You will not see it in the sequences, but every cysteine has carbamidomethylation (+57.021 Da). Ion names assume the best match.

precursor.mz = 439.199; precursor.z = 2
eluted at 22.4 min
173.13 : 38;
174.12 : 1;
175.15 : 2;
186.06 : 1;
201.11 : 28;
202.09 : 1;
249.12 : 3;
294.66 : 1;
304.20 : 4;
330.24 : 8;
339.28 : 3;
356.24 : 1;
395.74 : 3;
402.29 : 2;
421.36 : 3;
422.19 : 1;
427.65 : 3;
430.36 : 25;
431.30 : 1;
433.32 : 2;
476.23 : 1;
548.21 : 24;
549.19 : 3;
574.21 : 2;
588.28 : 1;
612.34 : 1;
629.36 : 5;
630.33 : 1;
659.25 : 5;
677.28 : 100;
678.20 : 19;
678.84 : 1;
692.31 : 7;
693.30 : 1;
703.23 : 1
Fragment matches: [(173.13, "a2"), (175.15, "y1"), (201.11, "b2"), (304.20, "y2"), (330.24, "b3"), (339.28, "y5++"), (395.74, "y6++"), (430.36, "p-H2O++"), (433.32, "y3"), (548.21, "y4"), (549.19, "y4 iso1"), (574.21, "b5"), (659.25, "y5-H2O"), (677.28, "y5"), (678.20, "y5 iso1")]
Putative peptide: SLEDEER - 0.99
Theoretical neutral mass: 876.3825 Da | Matched intensity: 87% | Cleavages seen: 6 of 6 | Observed mass: 876.383 Da | Residues the ladder does not order: none

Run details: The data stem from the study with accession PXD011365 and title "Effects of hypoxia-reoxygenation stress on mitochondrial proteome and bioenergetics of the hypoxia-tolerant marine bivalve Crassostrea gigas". Taxon: Magallana gigas. Sample conditions: material: gill mitochondria; extract: phosphoprotein-enriched mitochondrial proteins. Peptides were generated by digestion with trypsin. Fragmentation was carried out by CID. Fragments were measured at unit resolution, so match them within 0.5 m/z.